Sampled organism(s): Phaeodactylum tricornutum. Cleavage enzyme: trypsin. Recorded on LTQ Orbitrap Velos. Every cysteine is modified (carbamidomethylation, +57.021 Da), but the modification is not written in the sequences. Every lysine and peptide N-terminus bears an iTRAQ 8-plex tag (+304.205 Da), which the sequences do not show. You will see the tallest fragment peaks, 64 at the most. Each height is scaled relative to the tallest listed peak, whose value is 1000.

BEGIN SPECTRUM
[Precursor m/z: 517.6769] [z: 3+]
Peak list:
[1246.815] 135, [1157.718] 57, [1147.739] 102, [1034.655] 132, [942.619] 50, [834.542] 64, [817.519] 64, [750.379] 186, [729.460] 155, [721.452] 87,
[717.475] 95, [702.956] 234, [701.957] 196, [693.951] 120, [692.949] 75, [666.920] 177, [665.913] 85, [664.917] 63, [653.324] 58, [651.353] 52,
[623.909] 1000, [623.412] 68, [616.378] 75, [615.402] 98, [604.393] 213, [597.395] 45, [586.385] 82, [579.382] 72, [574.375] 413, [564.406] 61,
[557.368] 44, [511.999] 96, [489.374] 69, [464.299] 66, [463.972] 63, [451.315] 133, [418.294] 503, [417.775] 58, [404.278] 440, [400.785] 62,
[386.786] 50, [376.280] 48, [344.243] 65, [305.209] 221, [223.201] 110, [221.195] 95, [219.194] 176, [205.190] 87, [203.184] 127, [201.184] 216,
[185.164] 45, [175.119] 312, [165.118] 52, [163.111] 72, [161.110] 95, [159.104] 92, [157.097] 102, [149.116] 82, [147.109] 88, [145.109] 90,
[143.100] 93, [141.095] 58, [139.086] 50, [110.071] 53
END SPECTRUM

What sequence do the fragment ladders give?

Given a precursor m/z of 517.6769 and a charge of 3+, the neutral mass equals 1550.009 Da.

y ladder, read from the C-terminal end, beginning with water plus a proton (19.018):
y1 175.119: +156.101 = R
y3 721.452: +546.333 = maybe K(+304.21) + N; order not shown
y4 834.542: +113.090 = L/I
y6 1034.655: +200.113 = maybe L/I + S, or T + V; order not shown
y7 1147.739: +113.084 = L/I
Subtracting the last y ion from MH+: 403.28 = V with the terminal +304.21

Stepping through the b ions from the N-terminus, beginning from a proton (1.007):
b1 404.278: +403.271 = V with the terminal +304.21
b3 604.393: +200.115 = maybe L/I + S, or T + V; order not shown
b4 717.475: +113.082 = L/I

The complement of y 1034.655 lies 87.02 from b 604.393: S

Sequence with mass gaps: VLSLL[546.333]R. L = Leu or Ile.

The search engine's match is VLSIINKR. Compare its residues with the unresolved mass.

NK[iTRAQ8plex] weighs 546.343, for the gap of 546.333.
The peptide's calculated mass is 1550.013 Da.

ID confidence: 0.99
Peak labels: 404.278 [b1], 574.375 [y7^2], 175.119 [y1], 305.209 [whole tag], 604.393 [b3], 1034.655 [y6], 1147.739 [y7], 511.999 [precursor-NH3^3], 717.475 [b4], 721.452 [y3], 586.385 [b3-H2O], 834.542 [y4], 817.519 [y4-NH3], 417.775 [y4^2], 376.280 [a1]